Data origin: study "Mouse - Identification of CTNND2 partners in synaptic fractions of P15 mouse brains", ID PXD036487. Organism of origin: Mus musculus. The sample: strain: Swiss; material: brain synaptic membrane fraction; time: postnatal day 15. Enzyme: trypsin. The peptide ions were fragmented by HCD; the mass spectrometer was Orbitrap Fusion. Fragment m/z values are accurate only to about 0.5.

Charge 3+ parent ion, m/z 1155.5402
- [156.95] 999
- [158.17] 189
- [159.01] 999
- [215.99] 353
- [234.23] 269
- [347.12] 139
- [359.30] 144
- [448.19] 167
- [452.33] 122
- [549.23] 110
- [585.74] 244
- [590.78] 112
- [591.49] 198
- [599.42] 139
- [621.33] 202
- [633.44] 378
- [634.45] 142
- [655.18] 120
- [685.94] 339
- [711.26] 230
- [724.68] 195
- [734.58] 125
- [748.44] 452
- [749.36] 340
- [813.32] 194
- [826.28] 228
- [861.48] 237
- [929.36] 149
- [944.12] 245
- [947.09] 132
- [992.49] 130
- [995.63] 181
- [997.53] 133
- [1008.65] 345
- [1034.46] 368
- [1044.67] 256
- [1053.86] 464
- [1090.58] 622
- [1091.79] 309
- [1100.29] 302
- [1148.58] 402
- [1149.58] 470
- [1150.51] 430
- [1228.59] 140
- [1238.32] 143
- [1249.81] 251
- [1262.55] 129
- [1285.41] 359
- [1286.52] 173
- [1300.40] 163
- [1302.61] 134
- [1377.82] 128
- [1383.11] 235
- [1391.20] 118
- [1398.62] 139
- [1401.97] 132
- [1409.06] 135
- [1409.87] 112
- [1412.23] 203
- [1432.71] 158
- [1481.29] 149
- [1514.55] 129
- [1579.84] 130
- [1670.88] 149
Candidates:
1. PDSRDDQQQGASLGTSQDNSQTSSLIDGQTLSK, probable, 90%
Share of listed intensity explained: 36%; Bonds covered: 13 of 32; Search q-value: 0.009; Source protein: Long-chain-fatty-acid--CoA ligase ACSBG1 (Acsbg1, Q99PU5); Protein positions: 19-51; Peptide ends: one end was not made by the enzyme
Annotation:
234.23,y2
347.12,y3
448.19,y4
633.44,y6
748.44,y7
861.48,y8
1148.58,y11
1249.81,y12
1377.82,y13
1034.46,y20 2+
1090.58,y21 2+
1262.55,y25 2+
1285.41,b12
1398.62,b13
944.12,b18 2+
1302.61,b25 2+
813.32,b16-H2O 2+
1044.67,b20 2+ or y10-NH3
1149.58,parent-H2O 3+
634.45,y6 isotope
1286.52,b12 isotope